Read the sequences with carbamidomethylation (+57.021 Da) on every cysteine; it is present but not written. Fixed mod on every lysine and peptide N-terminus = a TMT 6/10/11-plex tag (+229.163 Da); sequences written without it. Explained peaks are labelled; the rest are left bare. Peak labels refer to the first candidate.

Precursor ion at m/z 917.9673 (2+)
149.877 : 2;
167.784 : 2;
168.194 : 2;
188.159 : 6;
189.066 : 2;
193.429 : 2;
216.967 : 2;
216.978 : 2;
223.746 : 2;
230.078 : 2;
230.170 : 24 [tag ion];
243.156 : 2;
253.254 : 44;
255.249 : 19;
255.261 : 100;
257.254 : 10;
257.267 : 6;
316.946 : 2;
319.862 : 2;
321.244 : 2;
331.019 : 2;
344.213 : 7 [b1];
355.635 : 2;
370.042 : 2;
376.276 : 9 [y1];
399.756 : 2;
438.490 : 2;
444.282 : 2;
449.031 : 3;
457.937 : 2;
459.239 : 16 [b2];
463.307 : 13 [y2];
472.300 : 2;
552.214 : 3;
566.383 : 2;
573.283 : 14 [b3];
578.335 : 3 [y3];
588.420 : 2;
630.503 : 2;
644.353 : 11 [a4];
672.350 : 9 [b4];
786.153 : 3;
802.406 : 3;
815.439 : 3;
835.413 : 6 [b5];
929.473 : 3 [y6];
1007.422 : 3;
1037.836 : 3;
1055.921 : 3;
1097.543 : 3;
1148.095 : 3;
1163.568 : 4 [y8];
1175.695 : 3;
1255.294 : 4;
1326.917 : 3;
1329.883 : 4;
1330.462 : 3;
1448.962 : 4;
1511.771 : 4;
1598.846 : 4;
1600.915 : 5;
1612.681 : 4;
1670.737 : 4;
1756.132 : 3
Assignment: NDNVYATSYDSK
Confidence: firm
Not ruled out: none
Mods: only the fixed ones
Chemical formula: C74[13C]8H125N17[15N]2O28
Calculated mass: 1833.9151 Da
Precursor mass error: +2.7 ppm
Share of listed intensity explained: 28%
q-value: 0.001
Protein: Uncharacterized protein (MGAL_10B014376, A0A8B6HNV5)
Species: Mytilus galloprovincialis
Neutral mass: 1833.920 Da
Order not fixed by the main ion series: T7-Y9

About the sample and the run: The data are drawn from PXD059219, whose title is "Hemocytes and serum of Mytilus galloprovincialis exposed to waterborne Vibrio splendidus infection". The sample analysed here came from Mytilus galloprovincialis. Sample conditions: run type: fraction series; material: hemocytes; tmt mix: 5 control and 5 Vibrio splendidus infected pools; fraction: high pH fraction 3. Protein cleavage by trypsin. The spectra were recorded on LTQ Orbitrap Elite.